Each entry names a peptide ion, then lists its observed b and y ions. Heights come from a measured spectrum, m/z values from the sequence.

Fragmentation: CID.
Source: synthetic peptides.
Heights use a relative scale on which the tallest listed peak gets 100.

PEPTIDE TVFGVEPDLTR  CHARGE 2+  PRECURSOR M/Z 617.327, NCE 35
201.12 5 b2
276.17 2 y2
348.19 4 b3
389.25 1 y3
405.21 3 b4
504.28 11 y4
517.27 100 y9^2+
601.33 27 y5
633.32 6 b6
730.37 39 y6
829.44 7 y7
886.46 17 y8
1033.53 28 y9

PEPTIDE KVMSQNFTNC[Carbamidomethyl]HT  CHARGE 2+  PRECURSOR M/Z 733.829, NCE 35
228.17 2 b2
257.12 6 y2
359.21 6 b3
417.16 9 y3
418.21 3 b7^2+
446.24 4 b4
447.18 2 y7^2+
468.73 4 b8^2+
511.21 2 y8^2+
525.76 3 b9^2+
531.20 27 y4
554.73 3 y9^2+
574.30 8 b5
605.77 6 b10^2+
620.25 16 y10^2+
632.25 27 y5
669.78 24 y11^2+
674.30 100 b11^2+
688.34 23 b6
779.31 17 y6
835.41 16 b7
893.36 23 y7
936.46 26 b8
1021.42 7 y8
1050.50 15 b9
1108.45 29 y9
1210.53 26 b10
1239.49 36 y10
1338.56 16 y11

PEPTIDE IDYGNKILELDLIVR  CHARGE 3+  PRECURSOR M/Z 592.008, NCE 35
175.12 4 y1
229.12 16 b2
250.68 2 y4^2+
274.19 15 y2
346.17 1 b6^2+
364.74 8 y6^2+
387.27 37 y3
392.18 7 b3
402.72 2 b7^2+
429.26 5 y7^2+
449.20 2 b4
459.26 9 b8^2+
485.80 12 y8^2+
500.36 25 y4
523.78 27 b9^2+
542.34 3 y9^2+
563.25 11 b5
580.32 32 b10^2+
606.39 4 y10^2+
615.38 53 y5
637.83 40 b11^2+
663.41 7 y11^2+
691.34 29 b6
694.38 31 b12^2+
728.47 27 y6
750.92 22 b13^2+
773.45 100 y13^2+
800.45 14 b14^2+
804.43 14 b7
830.97 51 y14^2+
857.51 20 y7
917.51 10 b8
970.59 5 y8
1046.55 14 b9
1274.66 3 b11

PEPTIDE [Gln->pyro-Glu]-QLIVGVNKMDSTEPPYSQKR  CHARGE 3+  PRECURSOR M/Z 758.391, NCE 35
338.21 8 b3
341.19 1 y5^2+
389.71 10 y6^2+
431.27 2 y3
437.28 6 b4
438.24 100 y7^2+
494.30 18 b5
502.76 2 y8^2+
518.30 7 y4
541.29 3 b10^2+
553.29 1 y9^2+
593.37 7 b6
596.80 9 y10^2+
681.37 12 y5
699.85 2 b13^2+
707.41 2 b7
719.84 6 y12^2+
748.38 11 b14^2+
778.42 33 y6
783.88 3 y13^2+
796.90 1 b15^2+
835.50 2 b8
840.90 20 y14^2+
875.47 81 y7
878.43 2 b16^2+
890.44 8 y15^2+
918.95 52 y16^2+
966.54 4 b9
968.48 17 y17^2+
1004.52 5 y8
1025.03 2 y18^2+
1050.03 1 b19^2+
1081.57 16 b10
1105.56 1 y9
1168.60 2 b11
1192.60 2 y10
1269.65 1 b12
1398.69 13 b13

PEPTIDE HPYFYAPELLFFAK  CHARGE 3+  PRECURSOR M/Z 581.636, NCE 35
235.12 2 b2
313.19 1 y5^2+
354.66 4 b5^2+
365.22 6 y3
369.73 4 y6^2+
390.18 24 b6^2+
438.71 5 b7^2+
482.78 100 y8^2+
503.23 10 b8^2+
512.29 31 y4
518.30 10 y9^2+
545.25 7 b4
559.77 29 b9^2+
599.83 1 y10^2+
616.31 33 b10^2+
625.37 21 y5
689.85 15 b11^2+
708.31 17 b5
738.45 11 y6
763.38 10 b12^2+
779.35 67 b6
798.90 12 b13^2+
867.50 4 y7
964.55 23 y8
1005.45 9 b8
1035.59 1 y9
1118.53 4 b9

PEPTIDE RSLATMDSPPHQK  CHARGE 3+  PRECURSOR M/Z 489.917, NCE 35
147.11 5 y1
179.12 5 b3^2+
206.62 1 y3^2+
244.14 2 b2
255.15 6 y4^2+
265.16 4 b5^2+
275.17 13 y2
303.67 63 y5^2+
330.68 3 b6^2+
347.19 100 y6^2+
357.22 7 b3
388.19 10 b7^2+
404.70 21 y7^2+
412.23 12 y3
428.26 36 b4
431.71 30 b8^2+
470.22 20 y8^2+
480.23 20 b9^2+
509.28 45 y4
520.75 5 y9^2+
528.76 5 b10^2+
529.31 66 b5
556.26 3 y10^2+
597.29 48 b11^2+
606.34 87 y5
612.81 3 y11^2+
656.32 5 y12^2+
660.35 26 b6
661.32 57 b12^2+
693.37 30 y6
775.38 67 b7
808.39 30 y7
862.41 27 b8
939.44 3 y8